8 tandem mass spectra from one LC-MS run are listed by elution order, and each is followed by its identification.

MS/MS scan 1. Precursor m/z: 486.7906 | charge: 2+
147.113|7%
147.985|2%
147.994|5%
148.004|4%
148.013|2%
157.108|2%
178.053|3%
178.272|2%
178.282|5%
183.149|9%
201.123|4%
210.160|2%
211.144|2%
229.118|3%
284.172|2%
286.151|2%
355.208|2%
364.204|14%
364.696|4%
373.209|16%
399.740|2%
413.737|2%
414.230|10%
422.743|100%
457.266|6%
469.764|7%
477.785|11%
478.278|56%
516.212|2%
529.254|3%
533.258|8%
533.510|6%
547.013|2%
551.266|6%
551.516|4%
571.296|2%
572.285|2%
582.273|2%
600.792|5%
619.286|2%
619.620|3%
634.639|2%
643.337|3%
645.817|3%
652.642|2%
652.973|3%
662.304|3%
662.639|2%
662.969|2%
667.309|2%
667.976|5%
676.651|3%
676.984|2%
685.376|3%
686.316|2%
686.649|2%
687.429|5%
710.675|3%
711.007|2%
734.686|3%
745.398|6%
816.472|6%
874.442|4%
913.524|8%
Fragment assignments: y1 +K 147.113, y5 687.429, y6 +E 816.472, b2 +RE 286.151, b4 +VW 571.296, b5^2 +R 364.204, b6^2 +V 413.737, prec-H2O^2 477.785, prec-NH3^2 478.278
Proposed peptide: REVWRVK, 95%

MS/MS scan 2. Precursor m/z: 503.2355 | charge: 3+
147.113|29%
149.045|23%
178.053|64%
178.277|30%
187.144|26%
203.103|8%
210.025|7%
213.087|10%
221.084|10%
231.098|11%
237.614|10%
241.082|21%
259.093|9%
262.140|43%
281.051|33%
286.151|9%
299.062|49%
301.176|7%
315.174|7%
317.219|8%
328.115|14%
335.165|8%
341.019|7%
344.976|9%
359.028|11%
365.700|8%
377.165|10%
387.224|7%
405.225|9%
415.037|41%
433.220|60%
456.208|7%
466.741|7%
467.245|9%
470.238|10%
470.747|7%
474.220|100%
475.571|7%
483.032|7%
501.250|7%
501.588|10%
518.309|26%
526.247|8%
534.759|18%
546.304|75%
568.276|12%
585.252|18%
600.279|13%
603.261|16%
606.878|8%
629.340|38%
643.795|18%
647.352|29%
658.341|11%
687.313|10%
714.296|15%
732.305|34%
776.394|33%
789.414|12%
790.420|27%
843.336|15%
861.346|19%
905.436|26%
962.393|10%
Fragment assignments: y1 +K 147.113, y2 +D 262.140, y3 +D 377.165, y4 +P 474.220, y4^2 237.614, y5 +E 603.261, y6 +E 732.305, y7 +E 861.346, y8 +T 962.393, b2 +RE 286.151, b3 +F 433.220, b4 +L 546.304, b5 +T 647.352, b6 +E 776.394, b7 +E 905.436, y4-H2O 456.208, y5-H2O 585.252, y6-H2O 714.296, y7-H2O 843.336, b5-H2O 629.340, b5-H2O^2 315.174, a3 405.225, a4 518.309, int. TE-CO 203.103, int. PD 213.087, int. TE 231.098, int. EE-H2O 241.082, int. EE 259.093, int. PDD 328.115
Proposed peptide: REFLTEEEPDDK, 99%

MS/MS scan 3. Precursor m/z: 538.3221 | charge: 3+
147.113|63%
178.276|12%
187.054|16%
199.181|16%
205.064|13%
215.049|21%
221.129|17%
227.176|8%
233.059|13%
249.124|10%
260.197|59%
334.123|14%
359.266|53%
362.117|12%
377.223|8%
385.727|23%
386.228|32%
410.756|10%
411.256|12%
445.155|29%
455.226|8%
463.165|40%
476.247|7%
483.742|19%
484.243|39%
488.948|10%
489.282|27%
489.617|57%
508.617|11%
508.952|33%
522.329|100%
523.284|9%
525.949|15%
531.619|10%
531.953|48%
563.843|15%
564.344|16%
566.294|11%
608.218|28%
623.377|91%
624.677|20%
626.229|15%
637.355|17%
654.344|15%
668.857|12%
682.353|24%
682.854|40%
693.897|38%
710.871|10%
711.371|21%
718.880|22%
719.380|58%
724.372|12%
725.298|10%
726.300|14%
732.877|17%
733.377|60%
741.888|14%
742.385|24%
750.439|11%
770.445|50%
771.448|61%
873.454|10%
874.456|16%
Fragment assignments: y1 +K 147.113, y5 566.294, y11^2 637.355, y12^2 +L 693.897, y13^2 +L 750.439, b2 +LL 227.176, b7^2 411.256, a2 199.181
Proposed peptide: LLLHRSTLLFSQGK, 90%

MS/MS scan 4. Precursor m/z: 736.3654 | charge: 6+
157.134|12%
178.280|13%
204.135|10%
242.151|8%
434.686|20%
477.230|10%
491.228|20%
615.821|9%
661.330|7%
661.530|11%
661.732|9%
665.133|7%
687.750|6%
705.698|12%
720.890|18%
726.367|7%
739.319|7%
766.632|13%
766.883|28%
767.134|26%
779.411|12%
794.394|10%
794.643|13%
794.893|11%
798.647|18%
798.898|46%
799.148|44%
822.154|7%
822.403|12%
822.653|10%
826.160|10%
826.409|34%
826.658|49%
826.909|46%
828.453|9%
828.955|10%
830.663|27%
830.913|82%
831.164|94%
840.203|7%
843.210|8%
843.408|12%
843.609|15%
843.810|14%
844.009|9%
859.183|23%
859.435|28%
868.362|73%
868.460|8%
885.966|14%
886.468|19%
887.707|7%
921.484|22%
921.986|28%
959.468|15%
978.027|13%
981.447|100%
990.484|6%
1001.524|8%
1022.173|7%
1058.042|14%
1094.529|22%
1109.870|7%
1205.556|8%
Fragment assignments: y2 +GK 204.135, y8 868.460, y11^2 +PHQ 615.821, y13^2 +PL 720.890, y15^2 +SK 828.453, y16^2 +D 885.966, y17^2 +A 921.484, y18^2 +L 978.027, y19^2 +C(cam) 1058.042, y19^3 705.698, b6 739.319, b7 +E 868.362, b7^2 434.686, b8 +L 981.447, b8^2 491.228, b9 +I 1094.529, b10-NH3 1205.556, a2 157.134, y15^2 13C 828.955, y16^2 13C 886.468, y17^2 13C 921.986
Proposed peptide: ALQHC(cam)EELIQQYNRAEDSIC(cam)LADSKPLPHQNVTNHVGK, 90%

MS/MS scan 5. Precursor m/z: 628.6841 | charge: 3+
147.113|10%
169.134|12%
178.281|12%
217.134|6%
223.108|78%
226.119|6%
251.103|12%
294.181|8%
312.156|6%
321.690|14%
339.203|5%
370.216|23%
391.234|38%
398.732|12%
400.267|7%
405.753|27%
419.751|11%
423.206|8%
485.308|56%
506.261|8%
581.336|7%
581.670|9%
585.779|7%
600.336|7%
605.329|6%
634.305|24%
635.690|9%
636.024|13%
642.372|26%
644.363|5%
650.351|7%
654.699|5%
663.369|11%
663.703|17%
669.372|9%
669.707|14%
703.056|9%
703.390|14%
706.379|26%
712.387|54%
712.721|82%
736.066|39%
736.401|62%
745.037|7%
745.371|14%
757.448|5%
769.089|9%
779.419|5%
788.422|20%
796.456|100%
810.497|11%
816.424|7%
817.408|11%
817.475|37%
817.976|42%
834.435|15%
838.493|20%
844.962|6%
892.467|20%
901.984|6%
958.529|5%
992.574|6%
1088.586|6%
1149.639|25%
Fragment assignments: y1 +K 147.113, y4 +PQI 485.308, y5 +D 600.336, y7 +PV 796.456, y7^2 398.732, y9 +PV 992.574, y14^2 817.475, b2 +SY 251.103, b7 892.467, b9 +PV 1088.586, a2 223.108, int. PVP 294.181, int. PVD 312.156, int. IQP 339.203, int. PVPVDP 605.329, int. PFRIQ 642.372, int. PVDPQI 650.351, y14^2 13C 817.976
Proposed peptide: SYPFRIQPVPVDPQIK, 90%

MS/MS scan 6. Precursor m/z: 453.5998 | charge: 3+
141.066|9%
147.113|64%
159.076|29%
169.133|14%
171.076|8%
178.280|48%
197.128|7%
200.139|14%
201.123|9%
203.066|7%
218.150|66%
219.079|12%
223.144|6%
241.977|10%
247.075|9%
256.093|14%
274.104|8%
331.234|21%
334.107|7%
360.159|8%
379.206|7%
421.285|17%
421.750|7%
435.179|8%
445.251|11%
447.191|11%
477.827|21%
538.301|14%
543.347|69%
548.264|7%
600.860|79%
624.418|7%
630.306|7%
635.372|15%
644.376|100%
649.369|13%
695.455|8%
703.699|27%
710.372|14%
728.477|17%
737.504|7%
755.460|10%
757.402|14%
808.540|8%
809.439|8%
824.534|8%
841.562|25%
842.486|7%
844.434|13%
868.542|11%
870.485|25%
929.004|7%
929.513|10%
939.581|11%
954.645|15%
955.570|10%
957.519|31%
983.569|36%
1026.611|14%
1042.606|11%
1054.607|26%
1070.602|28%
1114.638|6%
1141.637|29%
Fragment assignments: y1 +K 147.113, y2 +A 218.150, y3 +L 331.234, y6 +RQL 728.477, y7 +I 841.562, y7^2 421.285, y8 +L 954.645, y8^2 477.827, y9^2 +M 543.347, y10^2 +D 600.860, y11^2 +S 644.376, b2 +AS 159.076, b3 +D 274.104, b10 1141.637, y2-H2O 200.139, y2-NH3 201.123, y7-NH3 824.534, y11-H2O^2 635.372, b2-H2O 141.066, b3-H2O 256.093, int. SD 203.066, int. DM-CO 219.079, int. DM 247.075, int. SDM 334.107, int. DML 360.159, int. SDML 447.191
Proposed peptide: ASDMLIRQLLAK, 99%

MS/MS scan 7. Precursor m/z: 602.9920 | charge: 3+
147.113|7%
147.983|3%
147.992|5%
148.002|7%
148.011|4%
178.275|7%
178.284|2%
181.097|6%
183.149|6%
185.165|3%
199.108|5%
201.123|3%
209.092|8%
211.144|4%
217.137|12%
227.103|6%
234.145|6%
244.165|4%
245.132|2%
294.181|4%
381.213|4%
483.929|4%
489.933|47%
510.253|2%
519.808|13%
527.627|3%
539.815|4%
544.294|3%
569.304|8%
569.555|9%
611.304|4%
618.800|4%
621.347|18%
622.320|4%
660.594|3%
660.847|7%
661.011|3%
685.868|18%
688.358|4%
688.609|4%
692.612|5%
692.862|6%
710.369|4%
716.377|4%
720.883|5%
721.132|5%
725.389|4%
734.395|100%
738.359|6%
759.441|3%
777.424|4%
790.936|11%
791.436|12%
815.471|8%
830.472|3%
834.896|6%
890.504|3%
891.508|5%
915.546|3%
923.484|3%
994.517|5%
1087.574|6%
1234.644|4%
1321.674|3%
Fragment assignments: y1 +K 147.113, y2 +S 234.145, y3 +F 381.213, y4 +E 510.253, y5 +T 611.304, y6 +V 710.369, y9^2 +VRL 539.815, y10^2 +Y 621.347, y11^2 +E 685.868, y12^2 +P 734.395, y12^3 489.933, y13^2 +L 790.936, y13^3 527.627, b2 +EP 227.103, y12-H2O^2 725.389, b2-H2O 209.092, a2 199.108, int. PL-CO 183.149, int. VT 201.123, int. PL 211.144, y13^2 13C 791.436
Proposed peptide: EPLPEYVRLVTEFSK, 99%

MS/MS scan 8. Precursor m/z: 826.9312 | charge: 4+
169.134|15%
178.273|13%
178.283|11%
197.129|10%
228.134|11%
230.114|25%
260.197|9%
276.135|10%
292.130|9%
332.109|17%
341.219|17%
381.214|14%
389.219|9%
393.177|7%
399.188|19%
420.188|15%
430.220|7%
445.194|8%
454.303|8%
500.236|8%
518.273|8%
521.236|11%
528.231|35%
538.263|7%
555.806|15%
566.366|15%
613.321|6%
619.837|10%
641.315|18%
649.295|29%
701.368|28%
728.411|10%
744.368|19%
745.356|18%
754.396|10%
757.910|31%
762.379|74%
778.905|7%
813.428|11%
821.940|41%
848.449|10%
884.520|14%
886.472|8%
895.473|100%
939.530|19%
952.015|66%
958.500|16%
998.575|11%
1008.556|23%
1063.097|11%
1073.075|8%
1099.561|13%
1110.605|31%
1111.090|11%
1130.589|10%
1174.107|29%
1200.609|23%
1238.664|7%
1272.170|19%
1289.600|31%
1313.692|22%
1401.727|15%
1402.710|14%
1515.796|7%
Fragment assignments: y3 +FSK 381.214, y4 +H 518.273, y6 +PL 728.411, y9 +PRE 1110.605, y9^2 555.806, y10 +Q 1238.664, y10^2 619.837, y11 +Y 1401.727, y11^2 701.368, y12^2 +I 757.910, y13^2 +Q 821.940, y14^2 +F 895.473, y15^2 +L 952.015, y16^2 +I 1008.556, y17^2 +E 1073.075, y18^2 +D 1130.589, y19^2 +S 1174.107, y21^2 +PV 1272.170, y21^3 848.449, b2 +TQ 230.114, b3 +Y 393.177, b4 +Q 521.236, b5 +Q 649.295, b6 +L 762.379, b8 +PV 958.500, b11 +SDE 1289.600, y13-NH3^2 813.428, y14-H2O^2 886.472, b6-H2O 744.368, b6-NH3 745.356, int. PV-CO 169.134, int. PV 197.129, int. FQ 276.135, int. QY 292.130, int. SDE 332.109, int. LFQ 389.219, int. PVSD 399.188, int. QYQ 420.188, int. SDEI 445.194, int. PVSDE 528.231, int. PVSDEI 641.315
Proposed peptide: TQYQQLPVSDEILFQIYQPREPLHFSK, 99%

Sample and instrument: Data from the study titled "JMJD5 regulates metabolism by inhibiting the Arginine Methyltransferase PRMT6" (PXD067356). The study's record names Homo sapiens and Mus musculus. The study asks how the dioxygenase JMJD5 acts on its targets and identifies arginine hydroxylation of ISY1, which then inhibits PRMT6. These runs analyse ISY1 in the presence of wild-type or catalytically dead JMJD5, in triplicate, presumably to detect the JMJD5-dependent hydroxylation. Recorded for this sample: genotype: JMJD5 wild type. Peptides were generated by digestion with trypsin. Instrument = Orbitrap Fusion Lumos; fragmentation = HCD.